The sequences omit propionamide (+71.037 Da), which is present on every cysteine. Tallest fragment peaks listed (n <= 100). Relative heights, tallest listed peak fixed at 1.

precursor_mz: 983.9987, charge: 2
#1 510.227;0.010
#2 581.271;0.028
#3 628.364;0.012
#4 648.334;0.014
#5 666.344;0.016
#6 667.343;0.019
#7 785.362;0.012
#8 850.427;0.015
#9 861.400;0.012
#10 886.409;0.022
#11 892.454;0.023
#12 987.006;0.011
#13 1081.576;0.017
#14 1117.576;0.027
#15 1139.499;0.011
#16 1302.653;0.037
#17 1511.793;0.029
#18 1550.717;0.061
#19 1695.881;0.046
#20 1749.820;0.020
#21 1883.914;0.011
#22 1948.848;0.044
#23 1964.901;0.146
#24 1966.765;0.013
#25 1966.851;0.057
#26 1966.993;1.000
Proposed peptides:
- SPSPSPLPSPASGPGPGAPGPR (60%)
Labelled peaks: 1117.576 [y13], 1511.793 [y17], 1695.881 [y19], 666.344 [b7], 850.427 [b9], 648.334 [b7-H2O], 1966.993 [precursor]

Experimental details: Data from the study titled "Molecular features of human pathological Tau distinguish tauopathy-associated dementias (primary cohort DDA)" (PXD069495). Taxonomy: Homo sapiens. Sample conditions: material: cerebral cortex; clinical group: chronic traumatic encephalopathy; extract: sarkosyl-insoluble fraction. Proteins were cut into peptides with trypsin. The spectra were recorded on timsTOF Pro.